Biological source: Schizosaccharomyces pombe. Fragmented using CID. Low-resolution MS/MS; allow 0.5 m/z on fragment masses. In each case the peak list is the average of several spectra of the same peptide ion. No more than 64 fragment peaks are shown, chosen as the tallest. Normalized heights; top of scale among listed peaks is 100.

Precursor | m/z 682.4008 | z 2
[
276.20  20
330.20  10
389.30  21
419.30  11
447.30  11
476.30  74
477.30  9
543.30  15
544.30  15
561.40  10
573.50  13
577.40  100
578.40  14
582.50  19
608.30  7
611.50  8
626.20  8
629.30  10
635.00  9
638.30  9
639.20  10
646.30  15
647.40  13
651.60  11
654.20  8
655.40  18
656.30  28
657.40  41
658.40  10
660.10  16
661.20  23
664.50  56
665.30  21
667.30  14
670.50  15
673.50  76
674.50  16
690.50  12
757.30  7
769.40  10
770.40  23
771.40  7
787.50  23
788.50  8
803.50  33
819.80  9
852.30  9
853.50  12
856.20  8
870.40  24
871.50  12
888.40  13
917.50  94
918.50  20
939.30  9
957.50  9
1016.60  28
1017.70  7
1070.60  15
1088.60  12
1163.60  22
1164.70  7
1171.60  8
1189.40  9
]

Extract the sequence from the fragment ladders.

Precursor m/z 682.4008 at 2+ works out to 1362.787 Da neutral mass.

y ions, from the C-terminus, starting at water plus a proton (19.018):
y2 276.20: +257.18 = maybe A + W, or E + K/Q, or R + T; order not shown
y3 389.30: +113.10 = L/I
y4 476.30: +87.00 = S
y5 577.40: +101.10 = T
y6 690.50: +113.10 = L/I
y7 803.50: +113.00 = L/I
y8 917.50: +114.00 = N
y9 1016.60: +99.10 = V
y10 1163.60: +147.00 = F
Intact peptide (MH+) less the final y ion: 200.19 = maybe A + E, or C + P, or L/I + S, or T + V; order not shown

b-ion series, N-terminus onward, starting at 1.007 (a proton):
b(n) 447.30: +446.29 = a stretch that the mass alone does not identify
b(n) 561.40: +114.10 = N
b(n) 787.50: +226.10 = maybe E + P, or L/I + L/I; order not shown
b(n) 888.40: +100.90 = T
b(n) 1088.60: +200.20 = maybe A + E, or C + P, or L/I + S, or T + V; order not shown
From: last b ion; to: whole peptide (MH+ - H2O); difference: 257.18 = maybe A + W, or E + K/Q, or R + T; order not shown

The steps fix {200.19}FVNLLTSL{257.18}, where a mass stands for residues that they leave open. Mass does not tell L from I, so L stands for either.

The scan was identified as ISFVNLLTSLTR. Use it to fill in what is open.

Gap 200.19 -> IS (200.116)
Gap 257.18 -> TR (257.149)
The peptide's calculated mass is 1362.787 Da.

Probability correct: 0.99
Peak assignments: 276.20 = y_2+; 330.20 = b_3-H2O+; 389.30 = y_3+; 419.30 = a_4+; 447.30 = b_4+; 476.30 = y_4+; 477.30 = y_4+ isotope; 543.30 = b_5-H2O+; 544.30 = b_5-NH3+; 561.40 = b_5+; 577.40 = y_5+; 578.40 = y_5+ isotope; 582.50 = y_10++; 656.30 = b_6-H2O+; 657.40 = b_6-NH3+; 658.40 = b_6-NH3+ isotope; 673.50 = precursor-H2O++; 690.50 = y_6+; 769.40 = b_7-H2O+; 770.40 = b_7-NH3+; 771.40 = b_7-NH3+ isotope; 787.50 = b_7+; 788.50 = b_7+ isotope; 803.50 = y_7+; 888.40 = b_8+; 917.50 = y_8+; 918.50 = y_8+ isotope; 957.50 = b_9-H2O+; 1016.60 = y_9+; 1017.70 = y_9+ isotope; 1070.60 = b_10-H2O+; 1088.60 = b_10+; 1163.60 = y_10+; 1164.70 = y_10+ isotope; 1171.60 = b_11-H2O+